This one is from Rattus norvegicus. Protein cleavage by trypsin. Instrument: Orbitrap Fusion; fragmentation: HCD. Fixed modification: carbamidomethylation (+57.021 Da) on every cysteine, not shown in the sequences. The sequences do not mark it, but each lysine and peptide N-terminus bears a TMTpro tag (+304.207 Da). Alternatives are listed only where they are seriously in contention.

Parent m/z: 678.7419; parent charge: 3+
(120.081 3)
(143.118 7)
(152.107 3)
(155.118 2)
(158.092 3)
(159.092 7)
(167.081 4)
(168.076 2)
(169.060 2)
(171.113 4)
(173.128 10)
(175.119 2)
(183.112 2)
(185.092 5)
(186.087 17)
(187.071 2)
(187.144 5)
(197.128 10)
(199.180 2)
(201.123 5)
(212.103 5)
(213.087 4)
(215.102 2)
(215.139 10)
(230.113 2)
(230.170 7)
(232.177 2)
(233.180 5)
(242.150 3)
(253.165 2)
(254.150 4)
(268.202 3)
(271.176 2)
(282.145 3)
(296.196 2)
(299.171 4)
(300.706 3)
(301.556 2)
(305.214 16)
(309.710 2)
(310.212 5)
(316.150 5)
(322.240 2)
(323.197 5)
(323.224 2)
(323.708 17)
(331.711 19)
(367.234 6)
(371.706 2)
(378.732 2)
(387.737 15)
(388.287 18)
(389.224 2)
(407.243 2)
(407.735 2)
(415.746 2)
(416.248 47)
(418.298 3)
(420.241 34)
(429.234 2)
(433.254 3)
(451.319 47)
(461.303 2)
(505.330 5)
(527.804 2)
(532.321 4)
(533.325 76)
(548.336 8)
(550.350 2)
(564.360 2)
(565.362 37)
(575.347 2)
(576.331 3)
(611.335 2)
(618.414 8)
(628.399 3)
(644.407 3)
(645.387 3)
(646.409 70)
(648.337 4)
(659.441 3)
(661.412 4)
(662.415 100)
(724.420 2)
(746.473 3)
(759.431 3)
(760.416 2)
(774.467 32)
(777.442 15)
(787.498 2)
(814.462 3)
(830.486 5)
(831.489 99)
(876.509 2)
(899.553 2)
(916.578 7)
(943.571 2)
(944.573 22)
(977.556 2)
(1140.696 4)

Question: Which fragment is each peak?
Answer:
662.415  y3
831.489  b5
533.325  b2
646.409  b3
451.319  y1
565.362  y2
420.241  b1
774.467  b4
944.573  b6
331.711  y3++
186.087  internal QG
305.214  cleaved tag
777.442  y4
215.139  internal LT
197.128  internal LT-H2O
173.128  internal TV-CO
618.414  a3
548.336  y2-NH3
916.578  a6
143.118  internal GL-CO
201.123  internal TV
212.103  internal PN
316.150  internal TVD
185.092  internal DP-CO
505.330  a2
323.197  y3-NH3++
187.144  internal LT-CO
299.171  internal IQG
171.113  internal GL
213.087  internal DP
1140.696  b8-H2O
242.150  internal IQ
628.399  b3-H2O
158.092  internal QG-CO
746.473  a4
814.462  b5-NH3
644.407  y3-H2O
759.431  y4-H2O
645.387  y3-NH3
389.224  y4++
429.234  internal LTVD
183.112  internal TV-H2O
876.509  y5
977.556  y6
760.416  y4-NH3
215.102  internal VD

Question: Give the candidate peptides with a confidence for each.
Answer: DLIQGLLTVDPNK, 99%

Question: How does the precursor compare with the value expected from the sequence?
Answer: The error is +1.0 ppm relative to the theoretical m/z of 678.7412.

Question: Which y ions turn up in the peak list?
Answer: y1, y2, y3, y4, y5 and y6.